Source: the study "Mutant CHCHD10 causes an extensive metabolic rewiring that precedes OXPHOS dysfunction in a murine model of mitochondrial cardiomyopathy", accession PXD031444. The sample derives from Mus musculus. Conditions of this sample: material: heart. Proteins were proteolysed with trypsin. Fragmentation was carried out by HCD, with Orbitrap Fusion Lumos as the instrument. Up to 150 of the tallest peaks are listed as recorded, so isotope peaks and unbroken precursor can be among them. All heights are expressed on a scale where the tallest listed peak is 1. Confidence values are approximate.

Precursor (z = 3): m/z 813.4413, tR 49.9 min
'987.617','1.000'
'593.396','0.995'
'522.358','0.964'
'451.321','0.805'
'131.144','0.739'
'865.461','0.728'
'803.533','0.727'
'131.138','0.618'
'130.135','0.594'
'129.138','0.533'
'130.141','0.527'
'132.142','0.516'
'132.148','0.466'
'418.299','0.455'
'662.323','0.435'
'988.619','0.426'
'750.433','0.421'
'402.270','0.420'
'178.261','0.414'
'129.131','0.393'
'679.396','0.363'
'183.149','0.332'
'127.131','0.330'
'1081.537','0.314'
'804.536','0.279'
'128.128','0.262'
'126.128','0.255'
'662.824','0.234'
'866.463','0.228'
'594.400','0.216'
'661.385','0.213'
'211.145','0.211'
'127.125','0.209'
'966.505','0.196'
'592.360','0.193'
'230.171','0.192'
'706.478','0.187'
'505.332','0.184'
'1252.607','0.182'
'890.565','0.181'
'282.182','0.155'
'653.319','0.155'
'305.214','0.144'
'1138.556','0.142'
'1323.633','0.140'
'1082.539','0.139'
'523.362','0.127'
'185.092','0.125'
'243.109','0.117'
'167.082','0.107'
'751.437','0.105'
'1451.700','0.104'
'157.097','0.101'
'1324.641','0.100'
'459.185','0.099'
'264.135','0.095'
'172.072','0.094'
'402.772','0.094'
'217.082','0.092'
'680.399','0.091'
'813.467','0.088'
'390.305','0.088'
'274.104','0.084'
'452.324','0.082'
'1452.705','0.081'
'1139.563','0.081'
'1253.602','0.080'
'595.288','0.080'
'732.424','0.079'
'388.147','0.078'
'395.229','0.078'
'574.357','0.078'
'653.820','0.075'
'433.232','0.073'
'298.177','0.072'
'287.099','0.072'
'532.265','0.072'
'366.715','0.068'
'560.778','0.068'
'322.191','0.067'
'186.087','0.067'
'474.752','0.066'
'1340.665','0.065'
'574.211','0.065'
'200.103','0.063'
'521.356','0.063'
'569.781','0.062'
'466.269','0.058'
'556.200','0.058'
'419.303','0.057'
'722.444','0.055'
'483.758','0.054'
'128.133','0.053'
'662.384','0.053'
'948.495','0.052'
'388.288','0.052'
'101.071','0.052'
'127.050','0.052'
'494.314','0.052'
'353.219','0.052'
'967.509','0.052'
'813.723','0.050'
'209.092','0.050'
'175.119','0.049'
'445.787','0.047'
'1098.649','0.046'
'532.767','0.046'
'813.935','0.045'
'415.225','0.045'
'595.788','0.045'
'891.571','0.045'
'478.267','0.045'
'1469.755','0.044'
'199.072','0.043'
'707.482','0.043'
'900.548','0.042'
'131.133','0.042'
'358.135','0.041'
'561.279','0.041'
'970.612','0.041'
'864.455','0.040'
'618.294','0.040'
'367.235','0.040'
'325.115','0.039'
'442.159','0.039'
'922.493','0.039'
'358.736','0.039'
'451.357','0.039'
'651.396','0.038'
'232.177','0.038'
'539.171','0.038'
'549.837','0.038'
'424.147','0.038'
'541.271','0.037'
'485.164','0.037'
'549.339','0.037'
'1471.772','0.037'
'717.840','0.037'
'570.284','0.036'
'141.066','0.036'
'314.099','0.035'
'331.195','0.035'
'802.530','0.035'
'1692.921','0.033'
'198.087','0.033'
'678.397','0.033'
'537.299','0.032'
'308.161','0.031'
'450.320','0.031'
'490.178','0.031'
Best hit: [+304.2071]-LSSSADTN[+0.9840]GNAQPSPLAAK[+304.2071] - very high, 99%
Elemental formula: C91[13C]14H174N24[15N]4O37
Precursor error: +3.1 ppm
Intensity explained: 82%
Bonds covered: 18 of 18
Source protein: Sorbin and SH3 domain-containing protein 1 (Sorbs1, Q62417)
Protein positions: 83-101
Species: Mus musculus
Residues whose order the peaks leave open: none
What each peak is: y1 451.321, y2 522.358, y3 593.396, y4 706.478, y5 803.533, y5²⁺ 402.270, y6 890.565, y6²⁺ 445.787, y7 987.617, y7²⁺ 494.314, b1 418.299, b2 505.332, b3 592.360, b4 679.396, b5 750.433, b6 865.461, b7 966.505, b8 1081.537, b9 1138.556, b10 1252.607, b11 1323.633, b12 1451.700, y8-NH3 1098.649, y8-H2O²⁺ 549.339, b3-H2O 574.357, b4-H2O 661.385, b5-H2O 732.424, b7-H2O 948.495, a1 390.305, internal-PS-CO 157.097, internal-PS-H2O 167.082, internal-GN 172.072, internal-PL-CO 183.149, internal-PS 185.092, internal-NA 186.087, internal-DT-H2O 199.072, internal-AQ 200.103, internal-PL 211.145, internal-DT 217.082, internal-GNA 243.109, internal-SAD 274.104, internal-PLA 282.182, internal-N[+0.9840]GN 287.099, internal-SPL 298.177, internal-PLAA 353.219, internal-N[+0.9840]GNA 358.135, internal-TN[+0.9840]GN 388.147, internal-PSPL 395.229, internal-PSPLA 466.269, immonium Q 101.071, intact tag 305.214, tag reporter 126.128, tag reporter 127.125, tag reporter 127.131, tag reporter 128.128, tag reporter 128.133, tag reporter 129.131, tag reporter 129.138, tag reporter 130.135, tag reporter 130.141, tag reporter 131.133, tag reporter 131.138, tag reporter 131.144, tag reporter 132.142, tag reporter 132.148, y5²⁺ iso1 402.772, b1 iso1 419.303, y1 iso1 452.324, y2 iso1 523.362, y8-H2O²⁺ iso1 549.837, y3 iso1 594.400, b4-H2O iso1 662.384, b4 iso1 680.399, y4 iso1 707.482, b5 iso1 751.437, y5 iso1 804.536, b6 iso1 866.463, y6 iso1 891.571, b7 iso1 967.509, y7 iso1 988.619, b8 iso1 1082.539, b9 iso1 1139.563, b10 iso1 1253.602, b11 iso1 1324.641, b12 iso1 1452.705